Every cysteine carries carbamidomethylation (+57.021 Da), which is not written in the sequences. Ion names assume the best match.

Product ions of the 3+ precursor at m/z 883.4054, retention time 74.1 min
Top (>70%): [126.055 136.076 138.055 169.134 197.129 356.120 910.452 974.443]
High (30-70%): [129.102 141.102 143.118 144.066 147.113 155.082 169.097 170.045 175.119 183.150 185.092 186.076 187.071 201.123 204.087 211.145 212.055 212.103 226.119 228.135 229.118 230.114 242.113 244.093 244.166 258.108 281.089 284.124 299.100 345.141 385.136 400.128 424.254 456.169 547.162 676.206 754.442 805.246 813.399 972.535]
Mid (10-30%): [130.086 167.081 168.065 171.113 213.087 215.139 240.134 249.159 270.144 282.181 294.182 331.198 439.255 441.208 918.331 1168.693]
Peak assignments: y(1) +K = 147.113, y(8) = 974.443, b(3) +(pyro)-QQC = 400.128, b(4) +M(ox) = 547.162, b(5) +E = 676.206, b(6) +E = 805.246, b(7) +L = 918.331, y(1)-H2O = 129.102, y(1)-NH3 = 130.086, y(7)-CH4SO = 813.399, y(8)-CH4SO = 910.452, a(2) = 212.103
Candidate sequences:
* (pyro)-QQCM(ox)EELVSLITQDPPLDM(ox)EEK (highly likely)
Mods: cyclisation to pyroglutamate on the N-terminus, oxidation on M4 and oxidation on M19
Formula: C110H178N26O43S3
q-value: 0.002
From protein: Protein phosphatase 6 regulatory subunit 2 (PPP6R2, A0ABI7YB02)
Protein positions: 51-72
Organism: Felis catus
Observed mass: 2647.194 Da

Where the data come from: The origin of the sample is Felis catus. Protease: trypsin. Setup: Q Exactive HF, HCD.